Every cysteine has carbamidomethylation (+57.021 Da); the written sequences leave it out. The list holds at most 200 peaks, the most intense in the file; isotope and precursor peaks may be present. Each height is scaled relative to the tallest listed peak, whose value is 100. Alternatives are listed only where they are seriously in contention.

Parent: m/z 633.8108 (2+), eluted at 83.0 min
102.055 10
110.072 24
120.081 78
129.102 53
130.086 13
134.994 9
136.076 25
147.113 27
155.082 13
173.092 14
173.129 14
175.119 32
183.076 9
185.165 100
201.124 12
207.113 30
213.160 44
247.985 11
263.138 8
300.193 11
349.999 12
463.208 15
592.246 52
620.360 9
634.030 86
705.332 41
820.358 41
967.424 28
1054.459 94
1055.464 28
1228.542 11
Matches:
1. VLSFDIECAGR, 0.99
Mods: only the fixed ones
Molecular formula: C54H87N15O18S
Error: -0.3 ppm
Bonds covered: 7 of 10
Protein's organism: Homo sapiens
Order not fixed by the main ion series: V1-L2, C8-G10
Peak assignments: 175.119 is y1 +R, 463.208 is y4 +CAG, 592.246 is y5 +E, 705.332 is y6 +I, 820.358 is y7 +D, 967.424 is y8 +F, 1054.459 is y9 +S, 213.160 is b2 +VL, 300.193 is b3 +S, 185.165 is a2, 173.129 is int. LS-CO, 201.124 is int. LS, 102.055 is immonium E, 120.081 is immonium F, 1055.464 is y9 iso1

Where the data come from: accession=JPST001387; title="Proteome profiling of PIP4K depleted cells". The sample under study is from Homo sapiens. Conditions of this sample: strain: U2OS; material: cells. The protein sample was treated with trypsin for digestion. Note that the instrument was Q Exactive.